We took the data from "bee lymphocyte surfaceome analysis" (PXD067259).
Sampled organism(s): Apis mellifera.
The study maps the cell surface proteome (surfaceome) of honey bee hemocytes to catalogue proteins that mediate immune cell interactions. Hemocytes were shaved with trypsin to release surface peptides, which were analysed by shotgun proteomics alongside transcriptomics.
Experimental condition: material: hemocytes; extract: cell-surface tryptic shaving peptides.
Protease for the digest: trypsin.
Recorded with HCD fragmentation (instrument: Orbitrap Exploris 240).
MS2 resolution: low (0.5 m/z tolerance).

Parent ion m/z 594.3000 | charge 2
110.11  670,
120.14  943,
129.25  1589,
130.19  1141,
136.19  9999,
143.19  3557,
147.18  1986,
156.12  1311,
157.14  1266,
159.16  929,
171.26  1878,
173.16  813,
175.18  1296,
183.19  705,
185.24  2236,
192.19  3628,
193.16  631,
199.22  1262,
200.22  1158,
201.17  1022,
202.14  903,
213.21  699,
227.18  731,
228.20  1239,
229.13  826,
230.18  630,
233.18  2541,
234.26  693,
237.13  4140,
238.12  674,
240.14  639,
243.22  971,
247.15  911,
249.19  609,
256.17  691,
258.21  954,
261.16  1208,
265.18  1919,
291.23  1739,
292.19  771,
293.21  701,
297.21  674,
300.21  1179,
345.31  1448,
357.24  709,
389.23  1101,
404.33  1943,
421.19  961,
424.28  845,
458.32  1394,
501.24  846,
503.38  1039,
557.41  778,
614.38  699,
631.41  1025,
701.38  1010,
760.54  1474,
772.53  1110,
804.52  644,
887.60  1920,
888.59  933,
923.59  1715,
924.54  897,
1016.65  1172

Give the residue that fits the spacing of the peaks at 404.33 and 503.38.
gap=99.05; residue=valine (V); residue mass=99.07

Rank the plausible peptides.
#1 YTYEQVLGSK	0.99

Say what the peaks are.
y1+ = 147.18; y3+ = 291.23; y4+ = 404.33; y5+ = 503.38; y6+ = 631.41; y7+ = 760.54; y8+ = 923.59; b2+ = 265.18; b4+ = 557.41; y1-H2O+ = 129.25; y6-NH3+ = 614.38; b2-H2O+ = 247.15; a2+ = 237.13; y8+ iso1 = 924.54